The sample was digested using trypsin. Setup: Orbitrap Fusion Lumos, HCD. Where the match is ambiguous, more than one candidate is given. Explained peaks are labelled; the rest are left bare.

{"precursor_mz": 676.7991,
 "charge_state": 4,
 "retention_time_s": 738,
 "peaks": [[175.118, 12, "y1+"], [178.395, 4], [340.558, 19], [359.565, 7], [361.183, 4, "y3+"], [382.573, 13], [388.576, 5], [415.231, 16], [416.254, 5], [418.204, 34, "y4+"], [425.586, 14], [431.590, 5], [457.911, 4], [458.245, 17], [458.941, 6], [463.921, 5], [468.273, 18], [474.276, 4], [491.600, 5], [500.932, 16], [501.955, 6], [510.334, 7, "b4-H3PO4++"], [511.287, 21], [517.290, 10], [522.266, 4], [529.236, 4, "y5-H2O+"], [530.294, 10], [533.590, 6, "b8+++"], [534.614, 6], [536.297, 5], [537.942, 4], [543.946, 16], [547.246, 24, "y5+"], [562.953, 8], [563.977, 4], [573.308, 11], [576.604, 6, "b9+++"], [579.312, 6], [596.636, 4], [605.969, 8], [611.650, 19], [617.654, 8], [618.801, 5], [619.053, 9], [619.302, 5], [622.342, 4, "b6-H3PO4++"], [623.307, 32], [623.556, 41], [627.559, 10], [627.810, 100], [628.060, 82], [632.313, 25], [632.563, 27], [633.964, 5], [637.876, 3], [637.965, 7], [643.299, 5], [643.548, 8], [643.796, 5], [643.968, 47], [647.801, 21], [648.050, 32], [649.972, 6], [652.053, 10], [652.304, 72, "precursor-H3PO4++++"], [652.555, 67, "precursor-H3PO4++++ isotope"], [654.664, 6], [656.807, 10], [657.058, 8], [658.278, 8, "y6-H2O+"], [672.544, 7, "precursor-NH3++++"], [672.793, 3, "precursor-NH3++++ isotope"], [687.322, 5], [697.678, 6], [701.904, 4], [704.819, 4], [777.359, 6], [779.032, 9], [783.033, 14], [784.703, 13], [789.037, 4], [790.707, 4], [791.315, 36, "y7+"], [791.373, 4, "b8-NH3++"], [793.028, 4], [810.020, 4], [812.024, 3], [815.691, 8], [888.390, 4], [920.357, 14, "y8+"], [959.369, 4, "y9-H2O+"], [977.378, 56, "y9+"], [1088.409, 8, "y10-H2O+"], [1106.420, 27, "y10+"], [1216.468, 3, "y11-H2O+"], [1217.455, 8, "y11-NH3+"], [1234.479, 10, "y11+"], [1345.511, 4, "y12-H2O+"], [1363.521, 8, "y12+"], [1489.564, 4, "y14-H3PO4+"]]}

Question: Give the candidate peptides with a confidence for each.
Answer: (+304.21)-RK(+304.21)GS(+79.97)GS(+79.97)EQEGEDEEGGER
Conf.: 0.99

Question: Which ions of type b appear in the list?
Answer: b8 and b9.

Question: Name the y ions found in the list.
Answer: y1, y3, y4, y5, y7, y8, y9, y10, y11 and y12.

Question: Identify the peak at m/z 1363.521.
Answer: The ion y12+ gives the peak at m/z 1363.521; it corresponds to the last 12 residues (EQEGEDEEGGER), charge 1+.